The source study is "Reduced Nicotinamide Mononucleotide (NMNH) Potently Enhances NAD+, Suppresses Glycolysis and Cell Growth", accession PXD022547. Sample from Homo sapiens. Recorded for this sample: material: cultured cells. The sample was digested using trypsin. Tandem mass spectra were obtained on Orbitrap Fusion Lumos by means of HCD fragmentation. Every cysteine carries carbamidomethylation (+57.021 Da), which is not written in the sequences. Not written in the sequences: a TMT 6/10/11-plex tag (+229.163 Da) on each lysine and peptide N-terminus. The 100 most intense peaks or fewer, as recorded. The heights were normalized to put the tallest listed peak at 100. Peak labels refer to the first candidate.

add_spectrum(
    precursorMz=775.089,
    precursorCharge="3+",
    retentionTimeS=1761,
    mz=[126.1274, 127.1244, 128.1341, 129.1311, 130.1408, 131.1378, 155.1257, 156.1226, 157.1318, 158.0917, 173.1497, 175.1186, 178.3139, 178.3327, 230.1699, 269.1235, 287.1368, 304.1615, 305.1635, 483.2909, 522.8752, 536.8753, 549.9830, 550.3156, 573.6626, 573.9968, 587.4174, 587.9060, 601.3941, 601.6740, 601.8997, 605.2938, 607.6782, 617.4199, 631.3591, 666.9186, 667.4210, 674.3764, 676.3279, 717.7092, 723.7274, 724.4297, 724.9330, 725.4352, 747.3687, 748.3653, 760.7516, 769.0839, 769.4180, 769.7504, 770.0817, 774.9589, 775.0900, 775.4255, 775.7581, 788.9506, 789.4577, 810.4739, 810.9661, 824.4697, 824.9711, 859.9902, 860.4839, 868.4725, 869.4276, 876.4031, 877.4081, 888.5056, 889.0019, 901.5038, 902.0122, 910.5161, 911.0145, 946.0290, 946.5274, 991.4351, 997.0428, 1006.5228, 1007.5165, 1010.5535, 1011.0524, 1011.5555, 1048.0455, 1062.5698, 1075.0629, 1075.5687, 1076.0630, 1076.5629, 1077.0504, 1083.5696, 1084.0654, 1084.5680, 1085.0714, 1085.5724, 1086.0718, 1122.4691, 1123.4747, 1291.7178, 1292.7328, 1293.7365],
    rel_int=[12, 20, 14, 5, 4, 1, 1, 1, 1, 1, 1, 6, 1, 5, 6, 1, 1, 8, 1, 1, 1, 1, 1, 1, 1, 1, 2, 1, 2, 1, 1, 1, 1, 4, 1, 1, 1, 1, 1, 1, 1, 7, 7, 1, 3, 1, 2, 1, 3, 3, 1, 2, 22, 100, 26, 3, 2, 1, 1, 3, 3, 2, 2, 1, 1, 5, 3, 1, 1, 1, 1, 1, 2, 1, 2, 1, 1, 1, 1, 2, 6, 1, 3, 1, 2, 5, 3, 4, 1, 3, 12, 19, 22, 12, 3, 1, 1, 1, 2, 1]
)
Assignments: y1+ at 175.1186 | y2+ at 304.1615 | y5+ at 605.2938 | y6+ at 676.3279 | y7+ at 747.3687 | y8+ at 876.4031 | y9+ at 991.4351 | y10+ at 1122.4691 | b1+ at 587.4174 | b3++ at 536.8753 | b4++ at 601.3941 | b5++ at 666.9186 | b6++ at 724.4297 | b7++ at 788.9506 | b8++ at 824.4697 | b9++ at 859.9902 | b10++ at 910.5161 | b11++ at 946.0290 | b12++ at 1010.5535 | b13++ at 1075.0629 | y1-NH3+ at 158.0917 | y2-NH3+ at 287.1368 | b10-H2O++ at 901.5038 | b10-NH3++ at 902.0122 | p-H2O+++ at 769.0839 | p-NH3+++ at 769.4180 | p+++ at 775.0900 | cleaved tag at 230.1699 | reporter at 126.1274 | reporter at 127.1244 | reporter at 128.1341 | reporter at 129.1311 | reporter at 130.1408 | reporter at 131.1378 | y2+ isotope at 305.1635 | b4++ isotope at 601.8997 | b5++ isotope at 667.4210 | b6++ isotope at 724.9330 | b6++ 2nd isotope at 725.4352 | y7+ isotope at 748.3653 | p-NH3+++ isotope at 769.7504 | p-NH3+++ 2nd isotope at 770.0817 | b7++ isotope at 789.4577 | b8++ isotope at 824.9711 | y8+ isotope at 877.4081 | b10++ isotope at 911.0145 | b12++ isotope at 1011.0524 | b12++ 2nd isotope at 1011.5555 | b13++ isotope at 1075.5687 | b13++ 2nd isotope at 1076.0630 | b13++ 3rd isotope at 1076.5629 | y10+ isotope at 1123.4747
Rank 1: KQKEMDEAATAEER [99%]
Modifications: only the fixed ones
Formula: C89[13C]12H170N23[15N]3O33S
Theoretical neutral mass: 2322.2458 Da
Cleavages seen: 12 of 13
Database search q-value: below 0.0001
Precursor neutral mass: 2322.245 Da